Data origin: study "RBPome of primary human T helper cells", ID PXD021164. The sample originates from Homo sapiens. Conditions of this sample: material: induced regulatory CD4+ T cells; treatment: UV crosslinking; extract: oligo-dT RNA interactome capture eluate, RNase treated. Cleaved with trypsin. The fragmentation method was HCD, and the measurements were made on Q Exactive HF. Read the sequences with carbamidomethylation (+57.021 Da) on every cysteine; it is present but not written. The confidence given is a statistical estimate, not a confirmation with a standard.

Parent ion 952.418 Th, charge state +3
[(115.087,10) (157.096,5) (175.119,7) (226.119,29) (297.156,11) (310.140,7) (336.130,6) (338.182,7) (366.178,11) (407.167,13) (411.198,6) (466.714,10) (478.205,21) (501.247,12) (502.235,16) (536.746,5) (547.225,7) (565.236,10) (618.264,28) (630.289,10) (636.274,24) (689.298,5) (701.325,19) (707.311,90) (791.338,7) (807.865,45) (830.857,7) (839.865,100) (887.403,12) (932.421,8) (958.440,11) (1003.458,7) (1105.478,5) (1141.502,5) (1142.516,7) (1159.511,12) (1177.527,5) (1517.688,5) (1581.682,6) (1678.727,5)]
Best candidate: (pyro)-QSHAASAAPQASSPPDYTM(ox)AWAEYYR
How sure: almost certain
Not ruled out: none
Chemical formula: C126H175N33O42S | Intensity explained: 92% | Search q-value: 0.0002 | Protein match: Far upstream element-binding protein 3 (FUBP3, Q96I24) | Residues: 527-552 | Protein's organism: Homo sapiens | Measured neutral mass: 2854.232 Da
Peak identities:
  175.119 y1
  338.182 y2
  501.247 y3
  630.289 y4
  701.325 y5
  887.403 y6
  958.440 y7
  1105.478 y8
  1581.682 y12
  791.338 y12^2+
  1678.727 y13
  839.865 y13^2+
  336.130 b3
  407.167 b4
  478.205 b5
  565.236 b6
  636.274 b7
  707.311 b8
  932.421 b10
  466.714 b10^2+
  1003.458 b11
  502.235 b11^2+
  1177.527 b13
  807.865 y13-CH4SO^2+
  830.857 y13-H2O^2+
  547.225 b6-H2O
  618.264 b7-H2O
  689.298 b8-H2O
  536.746 b12-H2O^2+
  1159.511 b13-H2O
  226.119 internal-PQ
  297.156 internal-APQ
  310.140 internal-PPD